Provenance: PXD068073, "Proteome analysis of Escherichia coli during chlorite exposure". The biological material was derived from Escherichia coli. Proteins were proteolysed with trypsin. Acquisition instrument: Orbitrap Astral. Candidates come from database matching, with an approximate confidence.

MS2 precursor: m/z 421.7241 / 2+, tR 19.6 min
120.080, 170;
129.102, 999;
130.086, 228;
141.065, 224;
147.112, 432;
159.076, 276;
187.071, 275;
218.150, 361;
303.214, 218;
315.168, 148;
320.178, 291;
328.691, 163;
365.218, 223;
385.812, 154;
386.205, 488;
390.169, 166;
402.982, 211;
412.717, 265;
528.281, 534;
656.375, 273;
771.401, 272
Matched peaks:
147.112	y1
218.150	y2
365.218	y3
528.281	y4
656.375	y5
328.691	y5 2+
771.401	y6
386.205	y6 2+
187.071	b2
315.168	b3
129.102	y1-H2O
130.086	y1-NH3
320.178	y5-NH3 2+
159.076	a2
412.717	precursor-H2O 2+
120.080	imm. F
Call: ADKYFAK
Certainty: 0.99
Modified residues: none
Monoisotopic mass: 841.4334 Da
Explained intensity: 85%
Backbone bonds with an ion: 6 of 6
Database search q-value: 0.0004
Organism: Escherichia coli
Neutral mass: 841.434 Da
Residues whose order the peaks leave open: none